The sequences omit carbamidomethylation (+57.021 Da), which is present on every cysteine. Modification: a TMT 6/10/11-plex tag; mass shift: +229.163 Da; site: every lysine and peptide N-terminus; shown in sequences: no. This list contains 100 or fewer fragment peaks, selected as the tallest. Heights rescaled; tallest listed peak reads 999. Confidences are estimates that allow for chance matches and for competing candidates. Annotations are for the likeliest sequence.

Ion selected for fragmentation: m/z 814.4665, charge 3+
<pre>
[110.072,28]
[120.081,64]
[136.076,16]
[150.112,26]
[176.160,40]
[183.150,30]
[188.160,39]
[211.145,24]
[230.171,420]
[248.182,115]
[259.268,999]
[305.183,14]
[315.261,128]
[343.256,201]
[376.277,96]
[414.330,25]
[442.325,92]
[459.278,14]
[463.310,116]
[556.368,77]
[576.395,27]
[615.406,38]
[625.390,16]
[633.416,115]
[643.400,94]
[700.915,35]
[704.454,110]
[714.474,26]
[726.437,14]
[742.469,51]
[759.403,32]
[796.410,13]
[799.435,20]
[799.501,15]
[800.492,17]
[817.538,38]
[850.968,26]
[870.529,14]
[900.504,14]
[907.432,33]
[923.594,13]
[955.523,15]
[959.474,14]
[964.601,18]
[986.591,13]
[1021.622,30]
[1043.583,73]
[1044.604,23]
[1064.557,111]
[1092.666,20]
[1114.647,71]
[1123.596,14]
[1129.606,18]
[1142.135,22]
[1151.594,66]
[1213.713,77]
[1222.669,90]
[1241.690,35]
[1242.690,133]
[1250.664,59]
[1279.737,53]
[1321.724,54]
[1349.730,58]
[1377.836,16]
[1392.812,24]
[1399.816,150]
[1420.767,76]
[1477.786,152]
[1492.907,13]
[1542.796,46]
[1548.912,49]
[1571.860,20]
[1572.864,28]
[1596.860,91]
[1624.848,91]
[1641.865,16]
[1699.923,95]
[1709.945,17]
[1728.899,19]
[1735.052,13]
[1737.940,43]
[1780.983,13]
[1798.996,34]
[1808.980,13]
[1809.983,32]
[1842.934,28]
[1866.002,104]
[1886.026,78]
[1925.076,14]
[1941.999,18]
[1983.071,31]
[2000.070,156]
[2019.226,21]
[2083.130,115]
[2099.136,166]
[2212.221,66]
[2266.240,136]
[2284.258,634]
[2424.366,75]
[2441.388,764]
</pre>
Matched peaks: 376.277 = y_1 +K, 463.310 = y_2 +S, 576.395 = y_3 +I, 633.416 = y_4 +G, 704.454 = y_5 +A, 817.538 = y_6 +L, 964.601 = y_7 +F, 1021.622 = y_8 +G, 1092.666 = y_9 +A, 1377.836 = y_12 +SVV, 1571.860 = y_14 +GD[Cation:Na], 1699.923 = y_16 +GA, 1798.996 = y_17 +V, 1886.026 = y_18 +S, 2000.070 = y_19 +N, 2099.136 = y_20 +V, 343.256 = b_1 +L, 442.325 = b_2 +V, 556.368 = b_3 +N, 643.400 = b_4 +S, 742.469 = b_5 +V, 870.529 = b_7 +GA, 1064.557 = b_9 +GD[Cation:Na], 1151.594 = b_10 +S, 1250.664 = b_11 +V, 1349.730 = b_12 +V, 1420.767 = b_13 +A, 1477.786 = b_14 +G, 1624.848 = b_15 +F, 1737.940 = b_16 +L, 1808.980 = b_17 +A, 1866.002 = b_18 +G, 615.406 = y_4-H2O, 1780.983 = y_17-H2O, 625.390 = b_4-H2O, 315.261 = a_1, 414.330 = a_2, 714.474 = a_5, 1123.596 = a_10, 1222.669 = a_11, 1596.860 = a_15, 1709.945 = a_16, 2441.388 = parent, 120.081 = immonium F, 230.171 = tag ion, 1572.864 = y_14 M+1
Best candidate: LVNSVGAGDSVVAGFLAGISK and a sodium ion in place of a proton (+21.982 Da), position not fixed by the fragments (90%)
Protein's organism: Bacillus subtilis
Measured neutral mass: 2440.378 Da

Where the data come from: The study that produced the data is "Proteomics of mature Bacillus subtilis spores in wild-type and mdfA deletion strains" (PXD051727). Origin (species): Bacillus subtilis PY79. Recorded for this sample: strain: PY79; material: mature spores; extract: high pH reversed-phase peptide fraction; fraction: 8. The proteins had been digested by trypsin. The instrument in this experiment was Orbitrap Fusion.